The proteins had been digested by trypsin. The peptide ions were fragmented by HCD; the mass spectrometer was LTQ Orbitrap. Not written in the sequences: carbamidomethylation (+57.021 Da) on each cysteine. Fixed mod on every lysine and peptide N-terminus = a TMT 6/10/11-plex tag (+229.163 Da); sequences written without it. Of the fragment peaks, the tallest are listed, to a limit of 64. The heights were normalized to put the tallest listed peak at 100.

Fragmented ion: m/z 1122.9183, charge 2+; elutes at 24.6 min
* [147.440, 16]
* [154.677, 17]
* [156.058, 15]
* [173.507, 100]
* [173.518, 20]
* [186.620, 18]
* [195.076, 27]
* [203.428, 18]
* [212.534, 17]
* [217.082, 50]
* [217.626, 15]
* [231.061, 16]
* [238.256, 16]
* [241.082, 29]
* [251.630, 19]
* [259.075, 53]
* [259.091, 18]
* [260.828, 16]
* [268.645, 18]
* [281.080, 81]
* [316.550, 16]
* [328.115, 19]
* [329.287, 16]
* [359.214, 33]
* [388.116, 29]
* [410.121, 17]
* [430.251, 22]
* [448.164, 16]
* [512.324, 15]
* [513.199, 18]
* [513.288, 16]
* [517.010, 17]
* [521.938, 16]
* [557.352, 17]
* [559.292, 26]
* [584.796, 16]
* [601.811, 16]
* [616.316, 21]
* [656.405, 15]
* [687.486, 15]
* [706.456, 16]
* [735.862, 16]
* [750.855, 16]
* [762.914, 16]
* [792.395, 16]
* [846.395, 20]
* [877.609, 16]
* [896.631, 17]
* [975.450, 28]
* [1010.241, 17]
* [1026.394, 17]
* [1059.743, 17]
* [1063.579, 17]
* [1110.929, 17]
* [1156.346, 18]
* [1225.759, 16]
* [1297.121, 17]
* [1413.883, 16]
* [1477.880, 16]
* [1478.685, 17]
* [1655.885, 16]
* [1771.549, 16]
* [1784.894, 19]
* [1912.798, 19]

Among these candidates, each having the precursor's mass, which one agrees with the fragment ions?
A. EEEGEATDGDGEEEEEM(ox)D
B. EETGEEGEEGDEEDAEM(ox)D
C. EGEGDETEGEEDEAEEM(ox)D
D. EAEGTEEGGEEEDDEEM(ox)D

D

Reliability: secure
Ions assigned: y2 = 281.08, y2-CH4SO = 217.08, b1 = 359.21, b7 = 975.45, b3 = 559.29, b2 = 430.25, b4 = 616.32, b6 = 846.40, y9 = 1156.35, y3 = 410.12